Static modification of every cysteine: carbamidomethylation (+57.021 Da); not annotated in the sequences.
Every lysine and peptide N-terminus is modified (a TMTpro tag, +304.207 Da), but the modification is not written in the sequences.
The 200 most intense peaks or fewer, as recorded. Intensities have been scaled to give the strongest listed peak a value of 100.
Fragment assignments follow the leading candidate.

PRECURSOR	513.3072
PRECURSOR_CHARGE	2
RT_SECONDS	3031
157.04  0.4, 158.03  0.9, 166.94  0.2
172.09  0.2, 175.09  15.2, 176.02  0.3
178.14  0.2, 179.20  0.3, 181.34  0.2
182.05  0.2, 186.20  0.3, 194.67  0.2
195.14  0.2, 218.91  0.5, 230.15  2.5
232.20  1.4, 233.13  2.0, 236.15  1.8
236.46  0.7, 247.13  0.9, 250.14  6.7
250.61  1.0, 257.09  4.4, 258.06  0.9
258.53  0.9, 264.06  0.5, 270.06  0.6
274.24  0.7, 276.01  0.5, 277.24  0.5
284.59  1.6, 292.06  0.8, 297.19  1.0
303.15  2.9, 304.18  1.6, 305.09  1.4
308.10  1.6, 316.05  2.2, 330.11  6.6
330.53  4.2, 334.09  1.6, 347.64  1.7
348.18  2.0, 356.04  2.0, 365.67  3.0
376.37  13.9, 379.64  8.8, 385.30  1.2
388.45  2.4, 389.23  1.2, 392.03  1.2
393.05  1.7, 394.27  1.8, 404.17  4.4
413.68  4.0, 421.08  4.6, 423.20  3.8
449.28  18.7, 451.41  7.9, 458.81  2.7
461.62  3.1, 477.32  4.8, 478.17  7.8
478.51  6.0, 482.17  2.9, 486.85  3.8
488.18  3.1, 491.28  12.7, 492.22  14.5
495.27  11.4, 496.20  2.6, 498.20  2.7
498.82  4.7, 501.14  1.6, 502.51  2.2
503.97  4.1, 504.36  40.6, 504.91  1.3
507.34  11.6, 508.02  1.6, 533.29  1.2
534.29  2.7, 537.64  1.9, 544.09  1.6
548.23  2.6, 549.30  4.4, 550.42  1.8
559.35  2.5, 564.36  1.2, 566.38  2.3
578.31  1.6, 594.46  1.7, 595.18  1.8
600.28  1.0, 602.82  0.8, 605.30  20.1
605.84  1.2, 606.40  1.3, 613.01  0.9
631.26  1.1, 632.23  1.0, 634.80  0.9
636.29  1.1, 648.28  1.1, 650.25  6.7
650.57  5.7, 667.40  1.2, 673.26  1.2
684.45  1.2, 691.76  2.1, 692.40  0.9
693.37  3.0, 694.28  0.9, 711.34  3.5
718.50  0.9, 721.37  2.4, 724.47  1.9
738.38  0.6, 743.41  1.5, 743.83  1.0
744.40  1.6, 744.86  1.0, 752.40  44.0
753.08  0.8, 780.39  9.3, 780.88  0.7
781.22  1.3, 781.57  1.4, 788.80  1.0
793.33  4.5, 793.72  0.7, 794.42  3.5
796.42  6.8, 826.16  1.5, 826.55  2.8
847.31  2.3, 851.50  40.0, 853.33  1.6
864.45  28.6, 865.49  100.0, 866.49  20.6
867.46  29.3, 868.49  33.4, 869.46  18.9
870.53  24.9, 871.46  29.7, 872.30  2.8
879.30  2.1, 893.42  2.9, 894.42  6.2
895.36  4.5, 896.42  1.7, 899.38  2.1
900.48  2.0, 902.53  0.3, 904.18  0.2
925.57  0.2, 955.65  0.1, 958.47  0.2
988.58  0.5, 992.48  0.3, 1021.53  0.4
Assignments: 175.09 [y1], 492.22 [y4], 549.30 [y5], 650.25 [y6], 376.37 [b1], 477.32 [b2], 534.29 [b3], 605.30 [b4], 752.40 [b5], 851.50 [b6], 404.17 [y3-17], 348.18 [a1], 449.28 [a2], 504.36 [parent-18^2], 550.42 [y5 M+1]
ID: ATGAFVR, probability 0.99
Modified residues: only the fixed ones
Elemental formula: C40[13C]7H77N11[15N]2O12
Calculated monoisotopic mass: 1024.5990 Da
Precursor mass error: +0.8 ppm
Explained intensity: 28%
Cleavages seen: 6 of 6
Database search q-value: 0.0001
Observed mass: 1024.600 Da
Residues the ladder does not order: none

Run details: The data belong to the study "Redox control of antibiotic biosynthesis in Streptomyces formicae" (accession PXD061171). The origin of the sample is Streptomyces formicae. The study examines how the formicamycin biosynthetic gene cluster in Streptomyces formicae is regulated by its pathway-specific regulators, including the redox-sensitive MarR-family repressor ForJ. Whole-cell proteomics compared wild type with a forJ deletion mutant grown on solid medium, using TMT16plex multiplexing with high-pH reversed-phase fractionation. Sample details: material: whole-cell biomass; medium: SFM agar; time: 5 days growth. The peptides come from proteins digested with trypsin. Spectra were acquired by CID fragmentation; the instrument was Orbitrap Eclipse. MS2 resolution: low (0.5 m/z tolerance).